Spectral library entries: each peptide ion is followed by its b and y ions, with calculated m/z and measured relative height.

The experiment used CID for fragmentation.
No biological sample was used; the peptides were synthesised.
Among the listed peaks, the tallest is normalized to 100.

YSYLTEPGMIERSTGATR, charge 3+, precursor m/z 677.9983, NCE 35
891.446,100 <y(16) 2+>
753.372,85 <y(14) 2+>
638.327,55 <y(12) 2+>
702.849,39 <y(13) 2+>
809.914,35 <y(15) 2+>
757.340,13 <b(6)>
251.103,12 <b(2)>
934.962,11 <y(17) 2+>
414.166,8 <b(3)>
628.298,8 <b(5)>
527.250,8 <b(4)>
561.290,4 <y(10) 2+>
911.415,3 <b(8)>
589.801,3 <y(11) 2+>
814.885,3 <b(14) 2+>
592.305,3 <y(6)>
748.406,2 <y(7)>
764.361,2 <b(13) 2+>
505.273,2 <y(5)>
877.449,2 <y(8)>
439.228,1 <y(8) 2+>
990.533,1 <y(9)>
404.225,1 <y(4)>
347.204,1 <y(3)>
276.167,1 <y(2)>
843.396,1 <b(15) 2+>
1042.455,1 <b(9)>
929.438,1 <b(17) 2+>
1527.715,1 <b(13)>
1121.573,1 <y(10)>
1284.582,1 <b(11)>

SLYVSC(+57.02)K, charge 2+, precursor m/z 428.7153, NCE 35
656.307,100 <y(5)>
201.123,28 <b(2)>
493.244,24 <y(4)>
394.175,15 <y(3)>
364.187,14 <b(3)>
328.657,14 <y(5) 2+>
463.255,6 <b(4)>
307.143,1 <y(2)>
385.199,1 <y(6) 2+>
710.318,1 <b(6)>
550.287,1 <b(5)>
147.113,1 <y(1)>
769.391,1 <y(6)>
247.126,1 <y(4) 2+>

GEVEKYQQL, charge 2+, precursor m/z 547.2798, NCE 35
454.248,100 <y(7) 2+>
481.733,97 <b(8) 2+>
834.399,85 <b(7)>
808.420,53 <y(6)>
907.488,32 <y(7)>
415.182,31 <b(4)>
679.377,28 <y(5)>
260.160,27 <y(2)>
286.140,25 <b(3)>
187.071,20 <b(2)>
962.458,16 <b(8)>
417.703,16 <b(7) 2+>
706.341,14 <b(6)>
388.219,9 <y(3)>
272.142,4 <b(5) 2+>
340.192,2 <y(5) 2+>
404.714,1 <y(6) 2+>
551.282,1 <y(4)>

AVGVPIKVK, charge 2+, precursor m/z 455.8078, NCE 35
584.413,100 <y(5)>
740.503,35 <y(7)>
327.203,20 <b(4)>
382.755,17 <b(8) 2+>
228.134,14 <b(3)>
370.755,13 <y(7) 2+>
171.113,12 <b(2)>
292.710,9 <y(5) 2+>
764.503,8 <b(8)>
420.289,7 <y(8) 2+>
424.255,4 <b(5)>
374.276,4 <y(3)>
147.113,2 <y(1)>
683.481,2 <y(6)>
665.434,2 <b(7)>
342.244,2 <y(6) 2+>
487.360,1 <y(4)>
246.181,1 <y(2)>
244.184,1 <y(4) 2+>
333.221,1 <b(7) 2+>
537.340,1 <b(6)>
839.571,1 <y(8)>

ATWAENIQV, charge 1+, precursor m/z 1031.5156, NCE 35
786.378,100 <b(7)>
914.437,51 <b(8)>
673.294,14 <b(6)>
673.352,14 <y(6)>
859.431,9 <y(7)>
602.314,4 <y(5)>
473.272,3 <y(4)>
559.251,3 <b(5)>
430.208,2 <b(4)>
359.171,1 <b(3)>
359.229,1 <y(3)>
960.479,1 <y(8)>

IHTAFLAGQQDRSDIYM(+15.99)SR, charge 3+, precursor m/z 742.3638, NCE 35
987.971,100 <y(17) 2+>
736.333,52 <y(12) 2+>
937.447,49 <y(16) 2+>
251.150,26 <b(2)>
901.928,20 <y(15) 2+>
685.334,13 <y(5)>
828.394,13 <y(14) 2+>
771.852,9 <y(13) 2+>
522.251,8 <y(8) 2+>
352.198,4 <b(3)>
683.388,4 <b(6)>
754.425,4 <b(7)>
707.823,4 <y(11) 2+>
643.793,3 <y(10) 2+>
570.303,3 <b(5)>
669.849,3 <b(12) 2+>
572.250,3 <y(4)>
713.365,2 <b(13) 2+>
939.505,2 <b(9)>
423.235,2 <b(4)>
887.393,1 <y(7)>
770.879,1 <b(14) 2+>
1043.494,1 <y(8)>
579.764,1 <y(9) 2+>
827.421,1 <b(15) 2+>
811.446,1 <b(8)>
982.470,1 <b(17) 2+>
1025.986,1 <b(18) 2+>
409.186,1 <y(3)>
262.151,1 <y(2)>
908.952,1 <b(16) 2+>
343.171,1 <y(5) 2+>
800.361,1 <y(6)>
534.285,1 <b(10) 2+>
470.256,1 <b(9) 2+>
1182.590,1 <b(11)>
406.227,1 <b(8) 2+>
342.197,1 <b(6) 2+>
1158.521,1 <y(9)>
1067.563,1 <b(10)>
1338.691,1 <b(12)>
1056.500,1 <y(18) 2+>
444.200,1 <y(7) 2+>
212.121,1 <b(4) 2+>

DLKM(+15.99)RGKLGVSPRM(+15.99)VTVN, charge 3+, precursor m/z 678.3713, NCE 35
951.027,100 <b(17) 2+>
601.340,47 <b(11) 2+>
919.467,32 <y(8)>
660.350,26 <b(5)>
557.824,25 <b(10) 2+>
901.492,21 <b(16) 2+>
902.998,14 <y(16) 2+>
850.969,14 <b(15) 2+>
649.866,13 <b(12) 2+>
658.871,13 <y(12) 2+>
832.435,10 <y(7)>
479.779,8 <b(8) 2+>
838.950,7 <y(15) 2+>
1075.556,7 <y(10)>
423.237,6 <b(7) 2+>
845.466,6 <b(7)>
508.289,5 <b(9) 2+>
538.282,4 <y(10) 2+>
579.281,4 <y(5)>
959.540,4 <y(17) 2+>
801.434,4 <b(14) 2+>
357.213,3 <b(3)>
765.433,3 <y(14) 2+>
1188.641,3 <y(11)>
232.129,3 <y(2)>
735.382,3 <y(6)>
958.550,2 <b(8)>
717.371,2 <b(6)>
229.118,2 <b(2)>
1114.640,2 <b(10)>
504.249,2 <b(4)>
594.824,2 <y(11) 2+>
1018.535,2 <y(9)>
1015.572,2 <b(9)>
359.189,1 <b(6) 2+>
460.237,1 <y(8) 2+>
330.679,1 <b(5) 2+>
368.195,1 <y(6) 2+>
1201.672,1 <b(11)>
1316.735,1 <y(12)>

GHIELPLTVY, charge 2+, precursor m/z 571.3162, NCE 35
480.779,100 <b(9) 2+>
960.551,34 <b(9)>
861.483,34 <b(8)>
550.298,20 <b(5)>
592.334,17 <y(5)>
760.435,14 <b(7)>
431.245,13 <b(8) 2+>
281.150,11 <y(2)>
182.081,10 <y(1)>
382.197,5 <y(3)>
705.418,2 <y(6)>
437.214,2 <b(4)>
380.721,1 <b(7) 2+>
308.172,1 <b(3)>
495.281,1 <y(4)>
647.351,1 <b(6)>
834.461,1 <y(7)>
324.179,1 <b(6) 2+>
195.088,1 <b(2)>
947.545,1 <y(8)>